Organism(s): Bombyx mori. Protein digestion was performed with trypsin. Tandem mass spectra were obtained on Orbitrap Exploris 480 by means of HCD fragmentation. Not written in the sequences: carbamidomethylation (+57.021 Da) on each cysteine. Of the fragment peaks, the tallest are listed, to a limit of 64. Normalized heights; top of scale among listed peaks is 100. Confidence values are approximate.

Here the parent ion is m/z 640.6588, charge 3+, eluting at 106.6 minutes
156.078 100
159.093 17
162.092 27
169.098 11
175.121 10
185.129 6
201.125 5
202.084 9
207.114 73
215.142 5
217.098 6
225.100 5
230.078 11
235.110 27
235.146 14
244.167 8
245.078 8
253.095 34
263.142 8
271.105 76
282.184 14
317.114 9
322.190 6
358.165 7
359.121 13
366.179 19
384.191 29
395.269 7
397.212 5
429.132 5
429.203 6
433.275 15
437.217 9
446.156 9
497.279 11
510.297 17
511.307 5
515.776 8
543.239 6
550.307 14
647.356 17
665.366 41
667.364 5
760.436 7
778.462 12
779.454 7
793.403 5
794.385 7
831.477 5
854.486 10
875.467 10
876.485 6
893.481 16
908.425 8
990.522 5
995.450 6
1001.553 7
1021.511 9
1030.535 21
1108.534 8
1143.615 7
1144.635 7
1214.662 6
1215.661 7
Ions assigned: 156.078 y1 +H, 271.105 y2 +D, 384.191 y3 +I, 497.279 y4 +I, 665.366 y6 +PA, 893.481 y8 +DL, 1030.535 y9 +H, 515.776 y9^2+, 1143.615 y10 +L, 1214.662 y11 +A, 235.110 b2 +FS, 253.095 y2-H2O, 366.179 y3-H2O, 550.307 y5-H2O, 647.356 y6-H2O, 760.436 y7-H2O, 875.467 y8-H2O, 217.098 b2-H2O, 207.114 a2, 169.098 int(PA), 185.129 int(IA), 202.084 int(SN), 230.078 int(ND), 245.078 int(DE), 282.184 int(LPA), 317.114 int(SND), 322.190 int(ALH), 358.165 int(DEI), 359.121 int(NDE), 395.269 int(LPAI), 397.212 int(DLPA), 429.203 int(DEIA), 437.217 int(ALHD), 446.156 int(SNDE), 510.297 int(PAIID), 1215.661 y11 isotope
Peptide: FSNDEIALHDLPAIIDH (0.99)
Modified residues: none
Formula: C86H130N22O28
Protein match: Egg-specific protein (693022, Q17219)
Taxon: Bombyx mori
Measured neutral mass: 1918.955 Da
Order not fixed by the main ion series: F1-S2, N3-I6, D10-L11, P12-A13